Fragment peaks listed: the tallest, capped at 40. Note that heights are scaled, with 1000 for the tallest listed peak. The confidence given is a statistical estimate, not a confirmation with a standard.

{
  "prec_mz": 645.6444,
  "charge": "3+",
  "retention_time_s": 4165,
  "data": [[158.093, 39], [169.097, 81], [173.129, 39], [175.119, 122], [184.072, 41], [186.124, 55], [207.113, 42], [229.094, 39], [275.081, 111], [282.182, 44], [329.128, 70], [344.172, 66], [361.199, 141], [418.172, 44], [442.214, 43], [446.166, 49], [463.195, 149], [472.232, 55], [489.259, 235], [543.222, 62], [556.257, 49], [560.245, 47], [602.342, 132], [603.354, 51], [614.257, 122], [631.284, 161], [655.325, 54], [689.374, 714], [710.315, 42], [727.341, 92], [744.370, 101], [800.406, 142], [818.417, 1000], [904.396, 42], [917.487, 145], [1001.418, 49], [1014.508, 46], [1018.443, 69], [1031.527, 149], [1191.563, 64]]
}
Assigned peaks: y1 = 175.12, y2 = 361.20, y3 = 489.26, y4 = 602.34, y5 = 689.37, y6 = 818.42, y7 = 917.49, y8 = 1031.53, y9 = 1191.56, b4 = 463.20, b5 = 560.25, b6 = 631.28, b7 = 744.37, b8 = 904.40, b9 = 1018.44, y1-NH3 = 158.09, y2-NH3 = 344.17, y3-NH3 = 472.23, y6-H2O = 800.41, y8-NH3 = 1014.51, b4-NH3 = 446.17, b5-NH3 = 543.22, b6-NH3 = 614.26, b7-NH3 = 727.34, b9-NH3 = 1001.42, a2 = 207.11, int. PA = 169.10, int. NN = 229.09, int. C[Carbamidomethyl]N = 275.08, int. PAL = 282.18, int. PALC[Carbamidomethyl] = 442.21, int. PALC[Carbamidomethyl]N = 556.26, int. PALC[Carbamidomethyl]NV = 655.33
Interpretation: FSNNPALC[Carbamidomethyl]NVESIQWR (99%)
PTMs: carbamidomethylation on C8
Calculated mass: 1933.9105 Da
Share of listed intensity explained: 93%
Bonds covered: 12 of 15

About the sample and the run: Taxonomy: Homo sapiens. For digestion, trypsin was used. Fragmentation type: HCD.